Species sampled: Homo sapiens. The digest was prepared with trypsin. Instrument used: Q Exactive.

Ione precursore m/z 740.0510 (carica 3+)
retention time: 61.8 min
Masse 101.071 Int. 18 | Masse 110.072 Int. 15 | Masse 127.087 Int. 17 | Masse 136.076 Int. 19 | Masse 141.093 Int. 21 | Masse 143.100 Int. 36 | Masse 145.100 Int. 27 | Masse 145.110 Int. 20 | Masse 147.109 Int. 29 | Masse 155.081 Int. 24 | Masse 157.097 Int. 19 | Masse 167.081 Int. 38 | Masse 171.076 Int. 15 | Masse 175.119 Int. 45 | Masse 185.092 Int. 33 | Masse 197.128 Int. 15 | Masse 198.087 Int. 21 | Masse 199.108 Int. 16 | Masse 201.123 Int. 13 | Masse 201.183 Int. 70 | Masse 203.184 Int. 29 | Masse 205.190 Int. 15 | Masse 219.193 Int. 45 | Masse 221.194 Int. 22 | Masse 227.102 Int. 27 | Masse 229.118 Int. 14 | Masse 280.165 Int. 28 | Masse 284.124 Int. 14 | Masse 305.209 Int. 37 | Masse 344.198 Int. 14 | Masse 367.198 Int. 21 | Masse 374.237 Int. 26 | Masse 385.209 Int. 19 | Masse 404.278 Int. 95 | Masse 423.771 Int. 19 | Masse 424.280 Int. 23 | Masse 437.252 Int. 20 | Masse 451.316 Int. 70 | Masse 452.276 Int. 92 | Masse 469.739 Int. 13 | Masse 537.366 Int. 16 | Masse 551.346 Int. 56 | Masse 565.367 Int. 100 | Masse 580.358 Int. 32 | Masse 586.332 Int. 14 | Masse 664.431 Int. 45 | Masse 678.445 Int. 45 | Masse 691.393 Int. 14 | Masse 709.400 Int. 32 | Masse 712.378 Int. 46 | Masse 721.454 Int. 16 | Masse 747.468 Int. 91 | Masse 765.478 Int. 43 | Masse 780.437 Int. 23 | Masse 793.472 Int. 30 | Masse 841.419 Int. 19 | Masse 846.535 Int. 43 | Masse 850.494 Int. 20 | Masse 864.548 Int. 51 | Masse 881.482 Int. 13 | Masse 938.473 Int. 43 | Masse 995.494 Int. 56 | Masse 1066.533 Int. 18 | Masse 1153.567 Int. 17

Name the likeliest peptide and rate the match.
* [iTRAQ8plex]-FLIDGSQSAGPEFQYVR, probability 99%

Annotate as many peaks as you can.
  175.119 y1
  437.252 y3
  712.378 y5
  841.419 y6
  938.473 y7
  469.739 y7(2+)
  995.494 y8
  1066.533 y9
  1153.567 y10
  452.276 b1
  565.367 b2
  678.445 b3
  793.472 b4
  850.494 b5
  424.280 a1
  537.366 a2
  765.478 a4
  284.124 internal GPE
  101.071 imm Q
  136.076 imm Y

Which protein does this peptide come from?
Collagen alpha-3(VI) chain (COL6A3, P12111), residues 1236 to 1252.

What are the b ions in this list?
b1, b2, b3, b4 and b5.

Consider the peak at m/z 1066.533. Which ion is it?
It is y9 at m/z 1066.533: the last 9 residues (AGPEFQYVR), charge 1+.

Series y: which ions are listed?
y1, y3, y5, y6, y7, y8, y9 and y10.